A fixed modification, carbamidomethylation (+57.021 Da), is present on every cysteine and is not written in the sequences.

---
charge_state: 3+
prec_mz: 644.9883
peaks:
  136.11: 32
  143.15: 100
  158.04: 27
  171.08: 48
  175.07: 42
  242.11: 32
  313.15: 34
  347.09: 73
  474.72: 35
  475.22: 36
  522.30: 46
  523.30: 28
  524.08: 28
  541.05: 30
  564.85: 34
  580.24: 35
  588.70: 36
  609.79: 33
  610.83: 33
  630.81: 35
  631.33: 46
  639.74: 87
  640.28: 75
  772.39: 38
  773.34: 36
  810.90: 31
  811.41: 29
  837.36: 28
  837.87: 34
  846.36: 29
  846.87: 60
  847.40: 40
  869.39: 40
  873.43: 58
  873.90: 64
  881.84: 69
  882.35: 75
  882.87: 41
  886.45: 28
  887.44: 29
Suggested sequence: AVAAGIGDIGLANSYYLAR with a calcium ion in place of two protons (+37.947 Da); the site is not settled (40%)
Precursor neutral mass: 1931.943 Da
Fragment assignments: y1 +R at 175.07 | y4 +YLA at 522.30 | y6 +SY at 772.39 | y7 +N at 886.45 | y15++ at 810.90 | y16++ +A at 846.87 | y17++ +A at 882.35 | b2 +AV at 171.08 | b3 +A at 242.11 | b4 +A at 313.15 | y1-NH3 at 158.04 | y16-H2O++ at 837.36 | a2 at 143.15 | imm Y at 136.11

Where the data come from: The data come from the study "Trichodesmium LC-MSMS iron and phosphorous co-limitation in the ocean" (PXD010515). The sample is from Trichodesmium erythraeum IMS101. Recorded for this sample: strain: IMS101. Proteins were subjected to digestion with trypsin. Spectrometer: Orbitrap Fusion. Expect fragment mass errors of up to 0.5 m/z.